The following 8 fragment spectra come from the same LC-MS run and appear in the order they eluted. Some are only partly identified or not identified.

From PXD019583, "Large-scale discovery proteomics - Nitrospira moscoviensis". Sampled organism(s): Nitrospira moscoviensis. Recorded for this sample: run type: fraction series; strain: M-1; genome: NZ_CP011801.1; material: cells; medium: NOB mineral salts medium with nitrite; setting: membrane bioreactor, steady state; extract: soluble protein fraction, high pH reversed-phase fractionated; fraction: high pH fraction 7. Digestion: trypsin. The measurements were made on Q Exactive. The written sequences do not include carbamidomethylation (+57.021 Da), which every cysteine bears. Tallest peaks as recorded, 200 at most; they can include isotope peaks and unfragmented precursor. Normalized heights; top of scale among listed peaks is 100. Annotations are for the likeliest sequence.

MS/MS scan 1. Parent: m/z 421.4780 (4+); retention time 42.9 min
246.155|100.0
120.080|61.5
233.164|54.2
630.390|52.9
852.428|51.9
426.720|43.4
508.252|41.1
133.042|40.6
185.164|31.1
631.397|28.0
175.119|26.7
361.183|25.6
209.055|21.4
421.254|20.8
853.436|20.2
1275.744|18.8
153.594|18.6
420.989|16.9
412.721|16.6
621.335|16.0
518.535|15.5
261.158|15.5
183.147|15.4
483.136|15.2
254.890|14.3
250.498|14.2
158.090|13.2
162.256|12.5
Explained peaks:
mz,ion
120.080,F immonium
158.090,y(1)-NH3
175.119,y(1)
233.164,int(LF-CO)
246.155,y(2)
261.158,int(LF)
361.183,y(3)
426.720,b(8)(2+)
508.252,y(4)
621.335,y(5)
852.428,b(8)
853.436,b(8) iso1
Assignment: IRHTASGELPLFDAR
Assignment confidence: probable, 90%
Calculated mass: 1681.8900 Da
Matched intensity: 57%
Backbone bonds with an ion: 6 of 14
Source protein: Putative Nitrite oxidoreductase, cytochrome c containing membrane subunit (NITMOv2_3640, A0A0K2GHE3)
Observed mass: 1681.883 Da
Residues the ladder does not order: I1-E8, L9-P10

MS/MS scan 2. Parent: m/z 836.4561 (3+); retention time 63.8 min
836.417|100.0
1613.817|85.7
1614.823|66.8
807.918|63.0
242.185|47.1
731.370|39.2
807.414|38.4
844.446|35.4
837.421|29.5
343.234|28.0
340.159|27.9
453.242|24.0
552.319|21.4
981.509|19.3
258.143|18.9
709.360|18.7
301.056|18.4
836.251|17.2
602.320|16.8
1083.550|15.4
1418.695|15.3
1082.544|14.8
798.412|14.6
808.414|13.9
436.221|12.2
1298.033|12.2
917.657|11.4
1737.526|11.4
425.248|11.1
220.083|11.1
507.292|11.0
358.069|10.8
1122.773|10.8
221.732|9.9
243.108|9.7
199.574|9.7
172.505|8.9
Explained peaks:
mz,ion
242.185,b(2)
243.108,int(GGQ)
340.159,int(PGGQ)
343.234,b(3)
453.242,int(PGGQL)
602.320,y(6)
709.360,y(13)(2+)
731.370,y(7)
798.412,y(15)-H2O(2+)
807.414,y(15)(2+)
807.918,y(15)(2+) iso1
808.414,y(15)(2+) iso2
844.446,y(8)
981.509,y(9)
1082.544,y(10)
1083.550,y(10) iso1
1613.817,y(15)
1614.823,y(15) iso1
Assignment: IKTPGGQLVPVSTFTHIETGTAPR
Assignment confidence: probable, 90%
Calculated mass: 2506.3544 Da
Matched intensity: 62%
Backbone bonds with an ion: 9 of 23
Source protein: Multidrug efflux system protein (NITMOv2_0022, A0A0K2G680)
Observed mass: 2506.346 Da
Residues the ladder does not order: I1-K2, P4-V9, P10-V11, S12-F14, T19-R24

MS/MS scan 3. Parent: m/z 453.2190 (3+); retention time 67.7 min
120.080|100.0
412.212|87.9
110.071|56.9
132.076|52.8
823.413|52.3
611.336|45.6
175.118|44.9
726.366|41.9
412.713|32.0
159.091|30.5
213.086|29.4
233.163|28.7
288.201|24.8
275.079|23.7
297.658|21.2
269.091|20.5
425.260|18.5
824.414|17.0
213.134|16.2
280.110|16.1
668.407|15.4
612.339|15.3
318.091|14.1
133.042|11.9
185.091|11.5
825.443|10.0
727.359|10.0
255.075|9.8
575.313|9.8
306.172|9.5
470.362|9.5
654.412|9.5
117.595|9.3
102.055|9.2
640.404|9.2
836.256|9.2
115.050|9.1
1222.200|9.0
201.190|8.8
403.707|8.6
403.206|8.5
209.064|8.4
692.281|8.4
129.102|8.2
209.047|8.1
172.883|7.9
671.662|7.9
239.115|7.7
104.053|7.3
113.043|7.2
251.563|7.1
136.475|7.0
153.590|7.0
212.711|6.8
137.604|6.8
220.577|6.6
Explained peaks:
mz,ion
110.071,H immonium
120.080,F immonium
133.042,C(cam) immonium
159.091,W immonium
175.118,y(1)
185.091,int(PD-CO)
213.086,int(PD)
213.134,y(3)(2+)
275.079,b(2)
288.201,y(2)
297.658,y(4)-NH3(2+)
306.172,y(4)(2+)
403.206,y(6)-H2O(2+)
403.707,y(6)-H2O(2+) iso1
412.212,y(6)(2+)
412.713,y(6)(2+) iso1
425.260,y(3)
611.336,y(4)
612.339,y(4) iso1
726.366,y(5)
823.413,y(6)
824.414,y(6) iso1
Assignment: NCFLPDWHLR
Assignment confidence: confident, 99%
Calculated mass: 1356.6397 Da
Matched intensity: 65%
Backbone bonds with an ion: 7 of 9
Source protein: Putative Transposon Tn7 transposition protein TnsB (NITMOv2_0119, A0A0K2GJK8)
Observed mass: 1356.635 Da
Residues the ladder does not order: N1-C2, F3-L4

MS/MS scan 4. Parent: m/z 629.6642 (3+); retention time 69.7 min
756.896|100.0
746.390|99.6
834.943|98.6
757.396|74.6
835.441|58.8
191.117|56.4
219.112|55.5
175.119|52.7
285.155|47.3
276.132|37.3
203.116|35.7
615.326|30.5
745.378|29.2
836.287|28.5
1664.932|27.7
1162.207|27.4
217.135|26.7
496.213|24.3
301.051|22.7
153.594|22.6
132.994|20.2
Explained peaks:
mz,ion
175.119,y(1)
191.117,a(2)
219.112,b(2)
276.132,b(3)
285.155,int(GNI)
756.896,y(14)(2+)
757.396,y(14)(2+) iso1
834.943,y(16)(2+)
835.441,y(16)(2+) iso1
Assignment: FAGVGNIAAQVLNGDERR
Assignment confidence: possible, 60%
Observed mass: 1885.971 Da

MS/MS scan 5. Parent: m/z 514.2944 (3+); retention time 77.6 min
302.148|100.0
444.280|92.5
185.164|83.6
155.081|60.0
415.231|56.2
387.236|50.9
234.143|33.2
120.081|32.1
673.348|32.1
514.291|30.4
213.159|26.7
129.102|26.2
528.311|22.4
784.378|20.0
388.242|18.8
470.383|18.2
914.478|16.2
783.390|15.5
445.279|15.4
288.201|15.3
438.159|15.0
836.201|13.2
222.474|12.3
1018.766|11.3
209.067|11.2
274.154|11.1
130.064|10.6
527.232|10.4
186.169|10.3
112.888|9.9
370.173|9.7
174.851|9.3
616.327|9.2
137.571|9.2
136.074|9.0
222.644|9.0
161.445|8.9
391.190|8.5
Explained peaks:
mz,ion
120.081,F immonium
129.102,y(1)-H2O
155.081,int(PG)
185.164,a(2)
186.169,a(2) iso1
213.159,b(2)
222.644,y(4)(2+)
234.143,y(2)
302.148,int(PGF)
415.231,int(PGFI)
444.280,y(4)
445.279,y(4) iso1
514.291,p(3+)
616.327,y(6)
673.348,y(7)
783.390,y(8)-H2O
784.378,y(8)-NH3
Assignment: IVPGFIIQGGDPLSK
Assignment confidence: probable, 90%
Calculated mass: 1539.8661 Da
Matched intensity: 68%
Backbone bonds with an ion: 5 of 14
Source protein: Peptidyl-prolyl cis-trans isomerase (ppiC, A0A0K2GG93)
Observed mass: 1539.861 Da
Residues the ladder does not order: I1-V2, P3-Q8, G10-D11, P12-L13, S14-K15

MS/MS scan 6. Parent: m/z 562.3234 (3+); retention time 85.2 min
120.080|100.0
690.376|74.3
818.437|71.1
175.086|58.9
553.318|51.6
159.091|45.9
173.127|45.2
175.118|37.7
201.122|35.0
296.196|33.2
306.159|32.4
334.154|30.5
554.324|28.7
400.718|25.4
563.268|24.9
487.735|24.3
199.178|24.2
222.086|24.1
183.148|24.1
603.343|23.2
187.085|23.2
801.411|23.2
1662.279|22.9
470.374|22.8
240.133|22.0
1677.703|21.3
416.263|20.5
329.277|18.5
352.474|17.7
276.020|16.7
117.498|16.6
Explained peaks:
mz,ion
173.127,a(2)
175.118,y(1)
201.122,b(2)
296.196,b(3)-H2O
400.718,y(7)-H2O(2+)
603.343,y(5)
690.376,y(6)
801.411,y(7)-NH3
818.437,y(7)
Assignment: LSLIVNNLQSLESVR
Assignment confidence: probable, 90%
Calculated mass: 1683.9519 Da
Matched intensity: 35%
Backbone bonds with an ion: 5 of 14
Source protein: DUF86 domain-containing protein (NITMOv2_2742, A0A0K2GEW4)
Observed mass: 1683.948 Da
Residues the ladder does not order: L1-S2, L3-L8, L11-V14

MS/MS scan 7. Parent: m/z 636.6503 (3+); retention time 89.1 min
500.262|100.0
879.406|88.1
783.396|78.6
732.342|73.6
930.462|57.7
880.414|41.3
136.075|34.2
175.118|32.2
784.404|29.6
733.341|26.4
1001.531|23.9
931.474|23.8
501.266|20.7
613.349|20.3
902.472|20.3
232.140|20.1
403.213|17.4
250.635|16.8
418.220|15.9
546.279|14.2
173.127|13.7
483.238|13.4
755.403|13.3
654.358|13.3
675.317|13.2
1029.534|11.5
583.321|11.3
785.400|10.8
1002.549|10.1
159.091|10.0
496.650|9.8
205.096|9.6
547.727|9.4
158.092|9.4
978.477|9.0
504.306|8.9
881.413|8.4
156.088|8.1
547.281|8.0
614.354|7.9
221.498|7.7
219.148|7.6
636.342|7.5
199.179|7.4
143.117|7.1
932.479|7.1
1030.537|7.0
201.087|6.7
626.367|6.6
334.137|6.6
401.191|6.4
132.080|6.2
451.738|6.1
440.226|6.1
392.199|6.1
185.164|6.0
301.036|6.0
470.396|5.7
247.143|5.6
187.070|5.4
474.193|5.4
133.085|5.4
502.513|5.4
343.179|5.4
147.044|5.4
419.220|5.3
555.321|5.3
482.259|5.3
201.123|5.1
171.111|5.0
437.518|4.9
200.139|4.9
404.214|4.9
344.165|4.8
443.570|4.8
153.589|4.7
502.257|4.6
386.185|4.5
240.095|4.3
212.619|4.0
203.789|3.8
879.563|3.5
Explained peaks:
mz,ion
158.092,y(1)-NH3
159.091,W immonium
175.118,y(1)
187.070,int(GE)
201.087,int(AE)
205.096,int(FG)
219.148,int(FV-CO)
232.140,y(2)
247.143,int(FV)
334.137,int(FGE)
392.199,b(7)(2+)
401.191,y(3)-NH3
418.220,y(3)
419.220,y(3) iso1
546.279,y(4)
547.281,y(4) iso1
555.321,a(5)
583.321,b(5)
654.358,b(6)
675.317,y(5)
732.342,y(6)
733.341,y(6) iso1
755.403,a(7)
783.396,b(7)
784.404,b(7) iso1
879.406,y(7)
880.414,y(7) iso1
881.413,y(7) iso2
902.472,a(8)
930.462,b(8)
978.477,y(8)
1029.534,b(9)
1030.537,b(9) iso1
Assignment: ERSPIAEFVFGEQWGR
Assignment confidence: confident, 99%
Calculated mass: 1906.9326 Da
Matched intensity: 56%
Backbone bonds with an ion: 11 of 15
Source protein: Nitroreductase (NITMOv2_0027, A0A0K2G684)
Observed mass: 1906.929 Da
Residues the ladder does not order: E1-I5

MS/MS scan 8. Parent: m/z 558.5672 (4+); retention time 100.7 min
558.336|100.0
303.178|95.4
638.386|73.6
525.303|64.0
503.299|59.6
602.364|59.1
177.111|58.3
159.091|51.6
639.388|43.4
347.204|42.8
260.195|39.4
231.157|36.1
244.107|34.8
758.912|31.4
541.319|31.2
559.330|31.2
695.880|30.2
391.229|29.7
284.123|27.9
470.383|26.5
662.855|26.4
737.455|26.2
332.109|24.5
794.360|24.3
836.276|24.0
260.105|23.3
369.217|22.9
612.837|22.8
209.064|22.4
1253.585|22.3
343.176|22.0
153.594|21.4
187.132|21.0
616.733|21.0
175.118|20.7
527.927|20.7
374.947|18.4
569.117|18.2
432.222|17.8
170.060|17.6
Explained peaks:
mz,ion
159.091,W immonium
260.195,y(2)
284.123,int(PAD)
343.176,int(VGW)
503.299,y(4)
525.303,b(5)
602.364,y(5)
638.386,b(6)
639.388,b(6) iso1
662.855,y(12)(2+)
737.455,b(7)
758.912,b(15)(2+)
Assignment: KPADLLVVATHAGDQLVGWLK
Assignment confidence: probable, 90%
Calculated mass: 2230.2474 Da
Matched intensity: 37%
Backbone bonds with an ion: 8 of 20
Source protein: Putative Universal stress protein (NITMOv2_2991, A0A0K2GEL7)
Observed mass: 2230.240 Da
Residues the ladder does not order: K1-L5, V8-A9, T10-Q15, G18-W19, L20-K21